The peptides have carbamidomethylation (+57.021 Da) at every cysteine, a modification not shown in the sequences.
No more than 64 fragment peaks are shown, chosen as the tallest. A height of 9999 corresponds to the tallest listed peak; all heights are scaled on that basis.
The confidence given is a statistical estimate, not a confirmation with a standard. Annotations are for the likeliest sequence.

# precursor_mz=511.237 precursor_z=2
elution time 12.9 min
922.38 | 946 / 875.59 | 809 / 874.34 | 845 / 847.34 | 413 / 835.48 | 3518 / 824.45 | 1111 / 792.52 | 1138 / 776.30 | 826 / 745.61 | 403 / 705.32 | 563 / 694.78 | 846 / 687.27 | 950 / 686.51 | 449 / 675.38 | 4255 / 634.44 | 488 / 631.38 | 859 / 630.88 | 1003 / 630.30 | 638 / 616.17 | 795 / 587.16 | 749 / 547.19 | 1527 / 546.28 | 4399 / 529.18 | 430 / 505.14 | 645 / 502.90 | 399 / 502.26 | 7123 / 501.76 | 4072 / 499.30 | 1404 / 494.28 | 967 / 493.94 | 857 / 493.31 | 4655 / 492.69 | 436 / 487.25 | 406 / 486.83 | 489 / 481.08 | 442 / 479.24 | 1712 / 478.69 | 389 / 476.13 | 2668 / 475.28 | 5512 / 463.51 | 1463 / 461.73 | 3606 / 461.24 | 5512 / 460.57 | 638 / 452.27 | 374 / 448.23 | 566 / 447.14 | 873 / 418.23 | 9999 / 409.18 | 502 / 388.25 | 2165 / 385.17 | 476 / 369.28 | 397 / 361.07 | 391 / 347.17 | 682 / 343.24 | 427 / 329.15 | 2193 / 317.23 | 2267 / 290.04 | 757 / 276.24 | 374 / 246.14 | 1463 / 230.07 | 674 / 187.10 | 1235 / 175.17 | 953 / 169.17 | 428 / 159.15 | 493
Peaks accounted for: y1 (175.17); y2 (246.14); y3 (317.23); y4 (388.25); y5 (475.28); y6 (546.28); y7 (675.38); y8 (835.48); y8²⁺ (418.23); y9 (922.38); y9²⁺ (461.73); b2 (187.10); b3 (347.17); b7 (705.32); b8 (776.30); b9 (847.34); b2-H2O (169.17); b3-H2O (329.15); b5-H2O (529.18); b6-H2O (616.17); b7-H2O (687.27); a2 (159.15); parent-H2O²⁺ (502.26)
Interpretation: VSCEASAAAR
ID confidence: 99%
Mods: only the fixed ones
Elemental formula: C39H68N14O16S
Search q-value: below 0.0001
Protein match: Uncharacterized protein (AB1Y20_006472, A0AB34J0R2)

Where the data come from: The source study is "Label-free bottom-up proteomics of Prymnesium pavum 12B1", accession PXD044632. Source organism: Prymnesium parvum. Experimental condition: strain: 12B1; material: lyophilized cell pellet; extract: tryptic peptides (urea/SDS lysate). Proteolysis: trypsin. These are CID spectra acquired on Orbitrap Fusion. Fragments were measured at unit resolution, so match them within 0.5 m/z.